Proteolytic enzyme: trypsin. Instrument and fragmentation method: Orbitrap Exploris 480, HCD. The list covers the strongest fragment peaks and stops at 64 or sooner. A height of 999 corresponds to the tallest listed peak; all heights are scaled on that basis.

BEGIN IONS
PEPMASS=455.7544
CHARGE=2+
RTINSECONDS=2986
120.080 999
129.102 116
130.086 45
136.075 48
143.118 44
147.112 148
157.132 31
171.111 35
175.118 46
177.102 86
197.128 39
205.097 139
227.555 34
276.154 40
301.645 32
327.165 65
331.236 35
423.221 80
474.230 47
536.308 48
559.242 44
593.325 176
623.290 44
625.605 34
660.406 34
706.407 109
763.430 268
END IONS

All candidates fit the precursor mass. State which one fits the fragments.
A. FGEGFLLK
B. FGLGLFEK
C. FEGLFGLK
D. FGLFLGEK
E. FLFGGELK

FGLGLFEK, choice B. Counting the matched b and y ions gives 4 for A, 8 for B, 2 for C, 6 for D and 2 for E.

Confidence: 99%
Fragment ions: 120.08 = immonium F | 129.10 = y1-18 | 130.09 = y1-17 | 143.12 = int. GL-28 | 147.11 = y1 | 171.11 = int. GL | 177.10 = a2 | 205.10 = b2 | 276.15 = y2 | 423.22 = y3 | 536.31 = y4 | 593.33 = y5 | 706.41 = y6 | 763.43 = y7